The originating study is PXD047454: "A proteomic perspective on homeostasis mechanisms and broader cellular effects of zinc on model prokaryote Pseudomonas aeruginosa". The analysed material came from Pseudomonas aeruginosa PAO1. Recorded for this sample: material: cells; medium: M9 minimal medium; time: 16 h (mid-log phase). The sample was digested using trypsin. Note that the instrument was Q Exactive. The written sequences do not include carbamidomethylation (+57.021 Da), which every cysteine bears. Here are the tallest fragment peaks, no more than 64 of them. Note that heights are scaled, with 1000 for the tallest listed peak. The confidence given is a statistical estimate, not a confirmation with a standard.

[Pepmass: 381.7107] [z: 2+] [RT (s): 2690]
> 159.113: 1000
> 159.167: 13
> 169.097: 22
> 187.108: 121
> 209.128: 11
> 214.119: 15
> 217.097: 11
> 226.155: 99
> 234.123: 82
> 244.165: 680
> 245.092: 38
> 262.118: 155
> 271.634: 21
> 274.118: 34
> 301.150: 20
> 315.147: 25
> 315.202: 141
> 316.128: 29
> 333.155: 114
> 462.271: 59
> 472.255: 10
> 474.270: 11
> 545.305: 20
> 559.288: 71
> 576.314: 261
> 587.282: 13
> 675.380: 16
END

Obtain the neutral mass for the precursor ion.
Computed: 761.407 Da. Method: (m/z − 1.00728) × 2.

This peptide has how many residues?
It has 7 residues.

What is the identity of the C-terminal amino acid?
Lysine, symbol K.

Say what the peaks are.
y(2) +PK (244.165); y(3) +A (315.202); y(4) +F (462.271); y(5) +N (576.314); y(6) +V (675.380); b(2) +SV (187.108); b(3) +N (301.150); y(2)-H2O (226.155); y(5)-NH3 (559.288); b(2)-H2O (169.097); a(2) (159.113); internal-VN (214.119); internal-NF-CO (234.123); internal-NF (262.118); internal-NFA (333.155)

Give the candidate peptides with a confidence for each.
SVNFAPK (confidence 0.99)